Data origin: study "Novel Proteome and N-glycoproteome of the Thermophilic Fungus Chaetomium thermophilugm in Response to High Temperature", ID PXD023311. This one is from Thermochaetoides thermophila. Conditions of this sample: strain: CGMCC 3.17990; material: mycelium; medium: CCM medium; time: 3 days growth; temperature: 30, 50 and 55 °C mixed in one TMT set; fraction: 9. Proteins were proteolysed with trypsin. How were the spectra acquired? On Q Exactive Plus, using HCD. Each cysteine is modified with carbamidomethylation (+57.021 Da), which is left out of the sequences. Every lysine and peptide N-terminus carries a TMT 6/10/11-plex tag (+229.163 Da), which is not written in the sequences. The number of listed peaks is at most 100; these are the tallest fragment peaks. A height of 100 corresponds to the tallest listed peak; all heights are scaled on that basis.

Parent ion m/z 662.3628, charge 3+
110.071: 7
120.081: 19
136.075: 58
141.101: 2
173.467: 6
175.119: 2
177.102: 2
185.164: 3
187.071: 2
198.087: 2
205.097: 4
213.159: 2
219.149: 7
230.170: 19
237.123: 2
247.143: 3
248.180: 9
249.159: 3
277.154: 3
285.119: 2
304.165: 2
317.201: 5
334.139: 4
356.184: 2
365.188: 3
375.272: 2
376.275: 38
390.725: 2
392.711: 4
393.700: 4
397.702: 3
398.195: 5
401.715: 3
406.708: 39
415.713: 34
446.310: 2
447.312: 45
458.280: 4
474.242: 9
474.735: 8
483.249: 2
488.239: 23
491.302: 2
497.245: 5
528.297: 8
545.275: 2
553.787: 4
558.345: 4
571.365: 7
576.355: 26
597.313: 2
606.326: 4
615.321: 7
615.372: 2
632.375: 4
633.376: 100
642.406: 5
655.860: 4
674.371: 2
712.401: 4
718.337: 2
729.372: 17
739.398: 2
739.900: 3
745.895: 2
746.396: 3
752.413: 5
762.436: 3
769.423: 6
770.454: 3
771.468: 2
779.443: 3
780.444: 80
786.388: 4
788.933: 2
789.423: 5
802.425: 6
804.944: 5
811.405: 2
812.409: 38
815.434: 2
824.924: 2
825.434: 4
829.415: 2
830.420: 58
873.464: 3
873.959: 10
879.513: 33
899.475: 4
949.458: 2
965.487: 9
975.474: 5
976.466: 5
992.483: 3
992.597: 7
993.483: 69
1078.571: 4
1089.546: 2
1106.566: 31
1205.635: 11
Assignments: 376.28 (y1); 447.31 (y2); 576.36 (y3); 633.38 (y4); 780.44 (y5); 390.73 (y5 2+); 879.51 (y6); 992.60 (y7); 317.20 (b1); 528.30 (b3); 729.37 (b5); 830.42 (b6); 993.48 (b7); 1106.57 (b8); 1205.64 (b9); 558.35 (y3-H2O); 762.44 (y5-H2O); 597.31 (b4-H2O); 812.41 (b6-H2O); 975.47 (b7-H2O); 1089.55 (b8-NH3); 802.43 (a6); 965.49 (a7); 1078.57 (a8); 177.10 (internal FG-CO); 185.16 (internal IV-CO); 187.07 (internal GE); 205.10 (internal FG); 213.16 (internal IV); 219.15 (internal VF-CO); 247.14 (internal VF); 249.16 (internal YI-CO); 277.15 (internal YI); 304.17 (internal VFG); 334.14 (internal FGE); 120.08 (imm F); 136.08 (imm Y); 230.17 (tag ion)
Candidate peptides:
- SPNSNTYIVFGEAK, 99%
Molecular formula: C84[13C]8H143N19[15N]2O27
Calculated monoisotopic mass: 1984.0671 Da
Precursor mass error: -0.3 ppm
Intensity explained: 70%
Bonds covered: 11 of 13
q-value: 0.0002
Species: Chaetomium thermophilum
Neutral mass: 1984.067 Da
Residues the ladder does not order: P2-N3, S4-N5